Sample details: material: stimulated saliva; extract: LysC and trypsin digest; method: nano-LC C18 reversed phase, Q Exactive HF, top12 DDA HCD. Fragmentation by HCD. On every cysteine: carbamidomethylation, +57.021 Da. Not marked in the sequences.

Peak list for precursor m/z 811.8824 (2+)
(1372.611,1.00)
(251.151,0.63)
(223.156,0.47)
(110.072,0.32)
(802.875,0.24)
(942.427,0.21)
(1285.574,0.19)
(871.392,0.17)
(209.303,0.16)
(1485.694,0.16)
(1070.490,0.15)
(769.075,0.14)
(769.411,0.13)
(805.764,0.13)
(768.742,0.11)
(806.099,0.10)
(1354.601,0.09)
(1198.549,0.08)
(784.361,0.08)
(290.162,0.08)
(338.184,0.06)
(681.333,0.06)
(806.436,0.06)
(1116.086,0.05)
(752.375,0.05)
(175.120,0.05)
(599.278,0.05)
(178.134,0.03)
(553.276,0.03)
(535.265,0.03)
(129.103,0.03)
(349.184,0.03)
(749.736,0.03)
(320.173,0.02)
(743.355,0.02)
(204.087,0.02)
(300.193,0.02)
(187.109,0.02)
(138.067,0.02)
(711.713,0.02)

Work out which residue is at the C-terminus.
Arginine (R).

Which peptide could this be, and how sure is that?
HLSSQQASGQSYSSR 99%

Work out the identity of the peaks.
* 110.072 = H immonium
* 175.120 = y1
* 223.156 = a2
* 251.151 = b2
* 320.173 = b3-H2O
* 338.184 = b3
* 349.184 = y3
* 535.265 = b5-H2O
* 553.276 = b5
* 599.278 = y5
* 681.333 = b6
* 743.355 = y14++
* 752.375 = b7
* 784.361 = y7
* 802.875 = prec-H2O++
* 871.392 = y8
* 942.427 = y9
* 1070.490 = y10
* 1198.549 = y11
* 1285.574 = y12
* 1354.601 = y13-H2O
* 1372.611 = y13
* 1485.694 = y14

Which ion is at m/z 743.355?
The peak at m/z 743.355 is y14++: the last 14 residues (LSSQQASGQSYSSR), charge 2+.

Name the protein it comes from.
Keratin, type I cytoskeletal 16 (KRT16, P08779), residues 427 to 441.

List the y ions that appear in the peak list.
y1, y3, y5, y7, y8, y9, y10, y11, y12, y13 and y14.

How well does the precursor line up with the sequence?
Calculated m/z: 811.8795; error: +3.6 ppm.